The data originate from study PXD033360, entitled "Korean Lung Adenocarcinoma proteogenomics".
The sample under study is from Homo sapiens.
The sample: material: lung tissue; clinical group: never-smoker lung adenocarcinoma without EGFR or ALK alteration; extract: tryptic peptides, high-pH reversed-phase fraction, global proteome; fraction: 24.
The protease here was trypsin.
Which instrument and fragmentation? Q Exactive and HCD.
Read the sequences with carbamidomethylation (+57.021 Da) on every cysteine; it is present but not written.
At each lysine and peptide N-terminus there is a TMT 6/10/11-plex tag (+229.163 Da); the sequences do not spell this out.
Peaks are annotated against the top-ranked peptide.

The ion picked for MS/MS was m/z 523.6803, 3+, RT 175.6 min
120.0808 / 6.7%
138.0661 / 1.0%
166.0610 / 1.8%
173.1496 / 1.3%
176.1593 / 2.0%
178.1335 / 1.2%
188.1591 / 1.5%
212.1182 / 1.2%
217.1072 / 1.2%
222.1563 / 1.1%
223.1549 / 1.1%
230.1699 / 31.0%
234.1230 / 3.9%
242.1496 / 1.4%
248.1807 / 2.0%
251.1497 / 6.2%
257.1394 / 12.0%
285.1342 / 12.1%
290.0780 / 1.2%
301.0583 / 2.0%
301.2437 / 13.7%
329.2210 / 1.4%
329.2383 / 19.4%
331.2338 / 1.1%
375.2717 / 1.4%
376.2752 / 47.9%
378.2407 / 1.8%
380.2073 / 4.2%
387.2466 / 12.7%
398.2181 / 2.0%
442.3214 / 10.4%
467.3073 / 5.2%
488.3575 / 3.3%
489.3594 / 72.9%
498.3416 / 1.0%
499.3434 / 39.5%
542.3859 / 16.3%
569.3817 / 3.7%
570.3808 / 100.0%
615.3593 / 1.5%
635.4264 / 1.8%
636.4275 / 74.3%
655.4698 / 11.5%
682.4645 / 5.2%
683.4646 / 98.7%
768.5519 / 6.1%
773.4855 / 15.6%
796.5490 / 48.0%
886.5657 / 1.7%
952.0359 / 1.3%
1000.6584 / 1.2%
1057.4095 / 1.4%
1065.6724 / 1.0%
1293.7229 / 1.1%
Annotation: 376.28 -> y1 +K, 489.36 -> y2 +L, 636.43 -> y3 +F, 773.49 -> y4 +H, 387.25 -> y4^2, 886.57 -> y5 +L, 329.24 -> b1 +V, 442.32 -> b2 +L, 499.34 -> b3 +G, 570.38 -> b4 +A, 683.46 -> b5 +L, 796.55 -> b6 +L, 467.31 -> b7^2 +H, 301.24 -> a1, 542.39 -> a4, 655.47 -> a5, 768.55 -> a6, 223.15 -> int LH-28, 242.15 -> int LGA, 251.15 -> int LH, 257.14 -> int HF-28, 285.13 -> int HF, 398.22 -> int LHF, 120.08 -> immonium F, 230.17 -> cleaved tag
Sequences that fit:
1. VLGALLHFLK (99%)
PTMs: only the fixed ones
Explained intensity: 93%
Cleavages seen: 9 of 9
Source protein: Protein 4.2 (EPB42, P16452)
Protein positions: 214-223